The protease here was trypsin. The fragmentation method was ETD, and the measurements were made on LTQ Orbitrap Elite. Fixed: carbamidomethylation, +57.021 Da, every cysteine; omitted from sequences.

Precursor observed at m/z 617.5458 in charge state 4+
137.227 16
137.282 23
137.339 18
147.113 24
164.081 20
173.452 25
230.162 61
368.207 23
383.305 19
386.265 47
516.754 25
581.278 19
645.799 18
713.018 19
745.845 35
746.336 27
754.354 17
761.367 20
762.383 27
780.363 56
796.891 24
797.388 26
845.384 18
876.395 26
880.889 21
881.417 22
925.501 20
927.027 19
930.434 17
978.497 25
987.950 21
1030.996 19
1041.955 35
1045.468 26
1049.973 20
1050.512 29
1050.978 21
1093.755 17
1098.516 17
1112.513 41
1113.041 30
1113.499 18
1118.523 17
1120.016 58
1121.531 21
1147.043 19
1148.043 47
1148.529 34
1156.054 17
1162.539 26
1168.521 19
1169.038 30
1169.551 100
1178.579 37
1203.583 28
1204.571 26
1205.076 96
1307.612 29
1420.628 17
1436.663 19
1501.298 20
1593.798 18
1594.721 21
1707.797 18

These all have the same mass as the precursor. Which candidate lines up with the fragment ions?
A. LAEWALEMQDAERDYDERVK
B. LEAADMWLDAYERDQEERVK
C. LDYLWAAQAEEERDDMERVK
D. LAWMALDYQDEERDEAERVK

Best fit: C
The c and z ion matches total 7 for A, 6 for B, 19 for C and 5 for D.

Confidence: 0.99
Peak labels: [(147.113, "y1"), (230.162, "z2"), (386.265, "z3"), (761.367, "z6"), (876.395, "z7"), (516.754, "z8 2+"), (581.278, "z9 2+"), (645.799, "z10 2+"), (745.845, "z12 2+"), (845.384, "z14 2+"), (880.889, "z15 2+"), (978.497, "c8"), (1178.579, "c10"), (1307.612, "c11"), (1436.663, "c12"), (796.891, "c13 2+"), (1707.797, "c14"), (1041.955, "c17 2+"), (1120.016, "c18 2+"), (1169.551, "c19 2+"), (762.383, "z6+H"), (1420.628, "z11+H"), (797.388, "c13 2+ iso1")]